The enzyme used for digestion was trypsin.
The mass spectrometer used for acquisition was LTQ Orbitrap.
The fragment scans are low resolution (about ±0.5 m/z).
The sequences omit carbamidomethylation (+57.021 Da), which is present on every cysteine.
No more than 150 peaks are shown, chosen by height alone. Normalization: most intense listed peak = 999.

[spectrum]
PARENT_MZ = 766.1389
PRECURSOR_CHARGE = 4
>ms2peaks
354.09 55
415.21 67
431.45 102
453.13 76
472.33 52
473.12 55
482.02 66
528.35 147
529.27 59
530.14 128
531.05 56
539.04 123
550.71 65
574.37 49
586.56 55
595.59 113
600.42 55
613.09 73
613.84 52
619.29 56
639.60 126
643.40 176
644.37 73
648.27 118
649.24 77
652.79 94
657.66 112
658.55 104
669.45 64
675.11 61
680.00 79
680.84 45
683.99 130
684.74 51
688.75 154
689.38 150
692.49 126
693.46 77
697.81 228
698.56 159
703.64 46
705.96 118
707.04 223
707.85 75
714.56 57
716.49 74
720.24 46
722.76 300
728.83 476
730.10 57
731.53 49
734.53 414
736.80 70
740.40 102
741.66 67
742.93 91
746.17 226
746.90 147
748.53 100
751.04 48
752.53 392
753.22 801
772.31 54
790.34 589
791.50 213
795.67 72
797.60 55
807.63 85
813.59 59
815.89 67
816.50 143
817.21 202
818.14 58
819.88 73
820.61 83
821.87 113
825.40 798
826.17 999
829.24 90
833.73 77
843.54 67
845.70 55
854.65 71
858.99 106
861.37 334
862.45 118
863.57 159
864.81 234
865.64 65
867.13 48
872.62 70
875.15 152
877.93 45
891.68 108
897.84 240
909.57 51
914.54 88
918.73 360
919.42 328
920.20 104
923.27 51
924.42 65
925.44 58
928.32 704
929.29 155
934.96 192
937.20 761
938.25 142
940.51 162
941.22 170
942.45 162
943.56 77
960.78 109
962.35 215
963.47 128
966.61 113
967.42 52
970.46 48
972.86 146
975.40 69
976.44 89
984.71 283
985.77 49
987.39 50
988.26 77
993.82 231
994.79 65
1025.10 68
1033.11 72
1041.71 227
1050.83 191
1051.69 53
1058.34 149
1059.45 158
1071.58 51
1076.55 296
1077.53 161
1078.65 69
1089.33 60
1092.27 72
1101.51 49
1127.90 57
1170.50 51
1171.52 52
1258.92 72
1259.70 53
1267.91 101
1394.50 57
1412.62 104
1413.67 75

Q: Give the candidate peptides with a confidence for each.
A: ELEVEKFITHSVPFSEINTAFDLMHK, 0.99

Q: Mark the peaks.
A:
| m/z | ion |
|---|---|
| 415.21 | y3 |
| 528.35 | y4 |
| 643.40 | y5 |
| 790.34 | y6 |
| 861.37 | y7 |
| 962.35 | y8 |
| 1076.55 | y9 |
| 825.40 | y14^2 |
| 875.15 | y15^2 |
| 918.73 | y16^2 |
| 1412.62 | b12 |
| 707.04 | b12^2 |
| 829.24 | b14^2 |
| 937.20 | b16^2 |
| 993.82 | b17^2 |
| 1050.83 | b18^2 |
| 734.53 | b19^3 |
| 1267.91 | b22^2 |
| 1059.45 | y9-NH3 |
| 1071.58 | b9-H2O |
| 863.57 | b15-H2O^2 |
| 529.27 | y4 isotope |
| 644.37 | y5 isotope |
| 791.50 | y6 isotope |
| 862.45 | y7 isotope |
| 963.47 | y8 isotope |
| 1077.53 | y9 isotope |
| 1413.67 | b12 isotope |